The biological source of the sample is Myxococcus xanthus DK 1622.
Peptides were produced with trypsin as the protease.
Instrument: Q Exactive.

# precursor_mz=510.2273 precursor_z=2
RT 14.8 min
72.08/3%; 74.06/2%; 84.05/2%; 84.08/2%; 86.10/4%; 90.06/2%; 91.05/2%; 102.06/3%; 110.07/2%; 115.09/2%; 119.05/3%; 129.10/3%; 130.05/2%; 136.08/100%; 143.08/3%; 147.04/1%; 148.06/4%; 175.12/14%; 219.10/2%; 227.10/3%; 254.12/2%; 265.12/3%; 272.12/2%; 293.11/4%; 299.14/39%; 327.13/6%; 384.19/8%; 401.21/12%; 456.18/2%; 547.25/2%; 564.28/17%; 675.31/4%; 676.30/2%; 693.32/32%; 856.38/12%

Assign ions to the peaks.
175.12 y1, 401.21 y3, 564.28 y4, 693.32 y5, 856.38 y6, 327.13 b2, 456.18 b3, 384.19 y3-NH3, 547.25 y4-NH3, 675.31 y5-H2O, 299.14 a2, 227.10 internal PE, 265.12 internal YE-CO, 293.11 internal YE, 84.05 imm E-H2O, 102.06 imm E, 136.08 imm Y

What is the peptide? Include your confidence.
YYEYPER
Estimated confidence: 99%

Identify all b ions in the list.
b2 and b3.

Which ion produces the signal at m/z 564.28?
m/z: 564.28 | Ion: y4 | Description: the last 4 residues (YPER), charge 1+